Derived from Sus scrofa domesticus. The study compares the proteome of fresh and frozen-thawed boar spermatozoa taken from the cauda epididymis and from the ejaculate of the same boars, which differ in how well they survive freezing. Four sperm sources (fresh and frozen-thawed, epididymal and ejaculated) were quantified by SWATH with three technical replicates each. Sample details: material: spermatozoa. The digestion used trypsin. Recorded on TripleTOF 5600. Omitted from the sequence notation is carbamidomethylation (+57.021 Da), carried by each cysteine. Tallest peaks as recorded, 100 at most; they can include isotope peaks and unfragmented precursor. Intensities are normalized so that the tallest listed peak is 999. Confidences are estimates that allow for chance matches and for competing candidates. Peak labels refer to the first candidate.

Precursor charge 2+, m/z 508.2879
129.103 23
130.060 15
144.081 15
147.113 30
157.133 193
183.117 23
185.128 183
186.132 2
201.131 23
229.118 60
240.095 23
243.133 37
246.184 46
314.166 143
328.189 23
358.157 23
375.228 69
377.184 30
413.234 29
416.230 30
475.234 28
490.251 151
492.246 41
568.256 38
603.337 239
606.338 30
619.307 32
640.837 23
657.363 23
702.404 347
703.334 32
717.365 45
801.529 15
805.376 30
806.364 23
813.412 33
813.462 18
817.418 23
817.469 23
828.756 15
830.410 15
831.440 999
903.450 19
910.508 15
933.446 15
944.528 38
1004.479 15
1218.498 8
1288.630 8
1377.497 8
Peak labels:
147.113	y1
246.184	y2
375.228	y3
490.251	y4
603.337	y5
702.404	y6
831.440	y7
416.230	y7++
944.528	y8
185.128	b2
314.166	b3
413.234	b4
129.103	y1-H2O
157.133	a2
229.118	internal-EV
243.133	internal-LE
328.189	internal-VLD
186.132	b2 iso1
Proposed peptide: ALEVLDEVK
Confidence: 99%
Alternatives: none close
Mods: none
Calculated monoisotopic mass: 1014.5597 Da
Mass error: +1.5 ppm
Explained intensity: 78%
Bond coverage: 8 of 8
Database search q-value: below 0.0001